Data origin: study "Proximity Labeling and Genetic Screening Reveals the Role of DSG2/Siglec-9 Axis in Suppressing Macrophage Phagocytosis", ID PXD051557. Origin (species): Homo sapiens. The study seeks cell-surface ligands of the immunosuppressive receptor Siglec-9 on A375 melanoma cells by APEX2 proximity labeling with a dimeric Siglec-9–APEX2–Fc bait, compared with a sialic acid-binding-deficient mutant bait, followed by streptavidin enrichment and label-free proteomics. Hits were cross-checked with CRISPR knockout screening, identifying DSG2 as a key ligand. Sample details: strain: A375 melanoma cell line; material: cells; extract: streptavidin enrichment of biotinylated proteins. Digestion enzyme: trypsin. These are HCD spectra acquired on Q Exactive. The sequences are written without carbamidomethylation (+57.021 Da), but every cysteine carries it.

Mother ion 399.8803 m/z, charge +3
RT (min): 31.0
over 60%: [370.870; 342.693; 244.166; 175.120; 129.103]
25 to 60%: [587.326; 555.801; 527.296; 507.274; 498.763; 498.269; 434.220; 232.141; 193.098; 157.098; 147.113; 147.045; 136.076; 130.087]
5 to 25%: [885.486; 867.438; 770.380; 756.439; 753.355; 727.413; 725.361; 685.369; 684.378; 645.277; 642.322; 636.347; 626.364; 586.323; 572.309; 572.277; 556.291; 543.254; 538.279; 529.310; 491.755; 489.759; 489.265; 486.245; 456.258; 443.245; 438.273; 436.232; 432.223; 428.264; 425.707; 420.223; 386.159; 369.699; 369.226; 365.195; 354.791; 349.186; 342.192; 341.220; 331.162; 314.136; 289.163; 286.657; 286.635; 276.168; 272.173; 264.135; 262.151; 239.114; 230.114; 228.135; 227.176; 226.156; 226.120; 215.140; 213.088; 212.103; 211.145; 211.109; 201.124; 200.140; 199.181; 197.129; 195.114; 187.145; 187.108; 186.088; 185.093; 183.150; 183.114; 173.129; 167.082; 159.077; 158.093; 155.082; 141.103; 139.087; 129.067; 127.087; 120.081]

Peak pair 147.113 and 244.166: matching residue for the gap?
Peak-to-peak difference 97.053; matches proline (P), residue mass 97.053.

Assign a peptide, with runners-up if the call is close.
- SPQENLREPK [0.99]

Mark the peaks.
129.10 y1-18; 370.87 y9(3+); 244.17 y2; 498.76 y8-17(2+); 157.10 a2; 147.11 y1; 507.27 y8(2+); 498.27 y8-18(2+); 555.80 y9(2+); 130.09 y1-17; 185.09 b2; 226.16 y2-18; 443.25 y7(2+); 187.11 y3(2+); 756.44 y6; 885.49 y7; 167.08 b2-18; 529.31 y4